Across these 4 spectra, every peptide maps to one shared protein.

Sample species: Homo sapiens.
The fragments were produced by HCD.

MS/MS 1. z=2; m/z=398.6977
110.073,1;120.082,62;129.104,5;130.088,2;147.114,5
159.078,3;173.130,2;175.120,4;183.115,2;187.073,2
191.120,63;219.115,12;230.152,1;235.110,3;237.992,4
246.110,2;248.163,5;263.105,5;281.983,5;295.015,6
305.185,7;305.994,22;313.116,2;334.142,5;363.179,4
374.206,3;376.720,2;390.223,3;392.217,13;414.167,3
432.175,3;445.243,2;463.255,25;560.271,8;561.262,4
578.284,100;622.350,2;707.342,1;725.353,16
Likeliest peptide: AFDASGTK
P(correct): 99%
Fragment assignments: F immonium at 120.08 | y1-H2O at 129.10 | y1-NH3 at 130.09 | y1 at 147.11 | internal AS at 159.08 | internal DA at 187.07 | a2 at 191.12 | b2 at 219.12 | y2-H2O at 230.15 | internal FD-CO at 235.11 | internal SGT at 246.11 | y2 at 248.16 | internal FD at 263.11 | y3 at 305.19 | b3 at 334.14 | y7^2 at 363.18 | y4-H2O at 374.21 | y4 at 392.22 | y5-H2O at 445.24 | y5 at 463.26 | y6-H2O at 560.27 | y6-NH3 at 561.26 | y6 at 578.28 | y7-H2O at 707.34 | y7 at 725.35

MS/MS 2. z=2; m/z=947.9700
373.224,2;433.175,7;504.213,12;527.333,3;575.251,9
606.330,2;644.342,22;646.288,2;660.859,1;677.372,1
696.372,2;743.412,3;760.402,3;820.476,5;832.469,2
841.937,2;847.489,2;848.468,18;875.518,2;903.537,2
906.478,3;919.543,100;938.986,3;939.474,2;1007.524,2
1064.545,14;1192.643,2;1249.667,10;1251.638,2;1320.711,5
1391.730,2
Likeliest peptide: [Gln->pyro-Glu]-QTYGAAAGKGTYVPSSPTR
P(correct): 99%
Fragment assignments: y3 at 373.22 | b4 at 433.18 | b5 at 504.21 | b6 at 575.25 | y6 at 644.34 | b7 at 646.29 | y13^2 at 660.86 | y14^2 at 696.37 | y7 at 743.41 | y16^2 at 760.40 | y17^2 at 841.94 | y8 at 906.48 | y9 at 1007.52 | y10 at 1064.55 | y11 at 1192.64 | y12 at 1249.67 | y13 at 1320.71 | y14 at 1391.73

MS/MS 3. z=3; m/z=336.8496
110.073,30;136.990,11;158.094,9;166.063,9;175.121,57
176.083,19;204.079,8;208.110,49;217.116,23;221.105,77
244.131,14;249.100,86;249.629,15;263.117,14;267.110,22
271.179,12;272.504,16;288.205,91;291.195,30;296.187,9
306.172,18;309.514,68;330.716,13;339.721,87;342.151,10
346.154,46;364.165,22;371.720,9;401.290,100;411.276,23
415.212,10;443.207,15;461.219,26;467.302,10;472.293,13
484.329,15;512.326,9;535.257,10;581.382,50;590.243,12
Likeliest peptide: EHPPM[Oxidation]ILR
P(correct): 99%
Fragment assignments: H immonium at 110.07 | y1-NH3 at 158.09 | y1 at 175.12 | b2-H2O at 249.10 | b2 at 267.11 | y2-NH3 at 271.18 | y2 at 288.21 | y6-CH4SO^2 at 339.72 | internal PPM[Oxidation] at 342.15 | b3-H2O at 346.15 | b3 at 364.17 | y6^2 at 371.72 | y3 at 401.29 | b4-H2O at 443.21 | b4 at 461.22 | y4-CH4SO at 484.33 | y5-CH4SO at 581.38 | b5-H2O at 590.24

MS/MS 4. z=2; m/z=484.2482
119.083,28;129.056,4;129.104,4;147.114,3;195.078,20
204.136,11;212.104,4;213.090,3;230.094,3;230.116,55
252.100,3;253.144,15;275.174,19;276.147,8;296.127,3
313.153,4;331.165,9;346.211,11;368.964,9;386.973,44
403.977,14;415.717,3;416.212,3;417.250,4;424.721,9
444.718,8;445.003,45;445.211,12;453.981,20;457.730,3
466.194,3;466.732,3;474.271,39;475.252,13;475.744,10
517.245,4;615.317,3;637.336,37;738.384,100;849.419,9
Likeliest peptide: TQTYGAAAGK
P(correct): 99%
Fragment assignments: y1-H2O at 129.10 | y1 at 147.11 | y2 at 204.14 | b2-H2O at 212.10 | b2-NH3 at 213.09 | b2 at 230.12 | y3 at 275.17 | b3-H2O at 313.15 | b3 at 331.17 | y4 at 346.21 | y5 at 417.25 | y9-H2O^2 at 424.72 | y6 at 474.27 | y7 at 637.34 | y8 at 738.38 | y9-NH3 at 849.42

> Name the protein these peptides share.
WD repeat domain phosphoinositide-interacting protein 2 (WIPI2, Q9Y4P8).

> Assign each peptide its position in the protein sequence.
AFDASGTK (209-216), TQTYGAAAGK (397-406), QTYGAAAGKGTYVPSSPTR (398-416), EHPPMILR (445-452).

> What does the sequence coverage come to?
Coverage: 36 of 454 residues, 8%.